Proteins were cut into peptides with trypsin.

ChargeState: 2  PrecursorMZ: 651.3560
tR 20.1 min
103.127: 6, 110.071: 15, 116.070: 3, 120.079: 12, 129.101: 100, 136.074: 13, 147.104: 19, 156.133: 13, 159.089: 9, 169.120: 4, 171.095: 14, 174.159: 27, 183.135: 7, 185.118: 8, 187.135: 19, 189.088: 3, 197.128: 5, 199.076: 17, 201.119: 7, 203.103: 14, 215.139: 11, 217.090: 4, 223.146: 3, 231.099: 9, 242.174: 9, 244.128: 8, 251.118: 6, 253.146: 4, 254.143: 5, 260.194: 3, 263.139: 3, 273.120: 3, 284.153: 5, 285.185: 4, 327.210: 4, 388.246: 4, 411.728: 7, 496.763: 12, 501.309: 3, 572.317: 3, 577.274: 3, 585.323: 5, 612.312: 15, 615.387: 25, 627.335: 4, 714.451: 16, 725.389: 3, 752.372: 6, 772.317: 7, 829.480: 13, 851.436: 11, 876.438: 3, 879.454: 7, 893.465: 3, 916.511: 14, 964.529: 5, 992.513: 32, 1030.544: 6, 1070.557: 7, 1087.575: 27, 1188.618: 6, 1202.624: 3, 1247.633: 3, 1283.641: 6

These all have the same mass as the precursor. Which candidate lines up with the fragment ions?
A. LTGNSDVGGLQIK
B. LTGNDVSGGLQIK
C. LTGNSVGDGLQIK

LTGNSDVGGLQIK, choice A. Number of matched b and y ions: 9 for A, 7 for B and 7 for C.

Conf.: 99%
Explained peaks: y2 = 260.194; y6 = 615.387; y7 = 714.451; y8 = 829.480; y9 = 916.511; y10 = 1030.544; y11 = 1087.575; y12 = 1188.618; b2 = 215.139; y1-H2O = 129.101; y11-NH3 = 1070.557; b2-H2O = 197.128; TGN internal = 273.120